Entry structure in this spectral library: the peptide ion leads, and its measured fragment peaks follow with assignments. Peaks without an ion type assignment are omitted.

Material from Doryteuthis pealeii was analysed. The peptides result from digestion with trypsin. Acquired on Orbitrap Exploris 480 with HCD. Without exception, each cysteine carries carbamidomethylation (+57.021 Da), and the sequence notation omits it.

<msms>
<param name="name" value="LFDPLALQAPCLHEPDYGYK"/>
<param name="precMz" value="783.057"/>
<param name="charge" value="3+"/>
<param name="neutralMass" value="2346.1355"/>
<mz>1691.791 1690.790 1577.710 1560.682 1449.646 1378.611 1281.558 1121.527 1008.442 986.486 881.919 881.418 871.383 853.372 845.898 780.845 780.351 742.341 725.328 689.808 657.362 637.276 594.361 530.261 523.324 508.233 397.208 395.265 384.224 376.187 371.175 367.198 326.171 313.187 310.176 282.181 263.103 261.160 258.091 242.150 233.165 213.087 211.144 200.103 185.129 185.092 183.149 172.108</mz>
<RelativeIntensity>8 7 7 15 32 84 8 13 31 7 15 12 21 11 9 19 7 80 20 43 7 26 10 46 10 9 37 15 8 26 7 18 36 28 13 60 13 29 11 22 100 23 50 8 16 15 66 6</RelativeIntensity>
<label>"y14 13C" "y14" "y13" "y13-NH3" "y12" "y11" "y10" "y9" "y8" "y17^2+" "y15^2+ 13C" "y15^2+" "y7" "y7-H2O" "y14^2+" "y13-NH3^2+" "y13-H2O^2+" "y6" "y12^2+" "y11^2+" "b6" "int. PCLHE" "int. PLALQA" "y4" "int. PLALQ" "int. PCLH" "int. DPLA" "int. PLAL" "int. ALQA" "b3" "int. PCL" "y3" "int. DPL" "int. ALQ" "y2" "int. PLA" "int. FD" "b2" "int. PC" "int. LQ" "a2" "int. DP" "int. PL" "int. QA" "int. LA" "int. DP-CO" "int. PL-CO" "int. QA-CO"</label>
</msms>
Estimated confidence: secure

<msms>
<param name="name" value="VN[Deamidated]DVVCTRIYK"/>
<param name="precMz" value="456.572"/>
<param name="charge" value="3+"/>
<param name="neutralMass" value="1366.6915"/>
<mz>1038.577 939.508 922.486 921.495 840.439 823.417 822.428 680.409 663.382 634.820 579.362 577.306 519.792 517.255 470.259 429.197 420.724 418.187 401.204 330.130 310.176 302.135 260.107 231.061 215.103 203.066 199.144 187.108 171.149 147.113</mz>
<RelativeIntensity>9 72 9 4 100 9 5 23 3 8 6 4 9 5 16 4 7 6 4 36 9 19 4 70 13 11 5 16 16 36</RelativeIntensity>
<label>"y8" "y7" "y7-NH3" "y7-H2O" "y6" "y6-NH3" "y6-H2O" "y5" "y5-NH3" "y10^2+" "y4" "y9^2+" "y8^2+" "int. VCTR" "y7^2+" "b4" "y6^2+" "int. CTR" "a4" "b3" "y2" "a3" "int. VC" "int. N[Deamidated]D" "b2" "int. N[Deamidated]D-CO" "int. VV" "a2" "int. VV-CO" "y1"</label>
</msms>
Estimated confidence: secure

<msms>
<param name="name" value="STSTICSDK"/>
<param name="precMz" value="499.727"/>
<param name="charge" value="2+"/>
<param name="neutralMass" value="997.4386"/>
<mz>911.414 810.366 792.355 723.334 705.323 622.287 509.203 492.174 491.191 490.722 476.182 462.201 396.682 375.169 363.097 359.157 349.172 345.086 331.161 311.647 302.171 284.161 274.122 262.140 258.109 248.070 244.129 220.075 215.139 197.129 189.087 187.144 171.077 161.092 147.113 133.043 130.086 129.102</mz>
<RelativeIntensity>3 95 9 39 4 45 95 6 7 2 4 4 4 3 17 7 39 6 4 3 4 15 6 16 14 5 3 2 4 3 63 7 51 100 20 12 9 18</RelativeIntensity>
<label>"y8" "y7" "y7-H2O" "y6" "y6-H2O" "y5" "y4" "y4-NH3" "y4-H2O" "precursor-H2O^2+" "int. ICSD" "int. STIC" "y7-H2O^2+" "int. TIC" "int. CSD" "b4-H2O" "y3" "int. CSD-H2O" "y3-H2O" "y5^2+" "int. STI" "int. STI-H2O" "int. IC" "y2" "b3-H2O" "int. CS" "y2-H2O" "int. CS-CO" "int. TI" "int. TI-H2O" "b2" "int. TI-CO" "b2-H2O" "a2" "y1" "imm C(cam)" "y1-NH3" "y1-H2O"</label>
</msms>
Estimated confidence: secure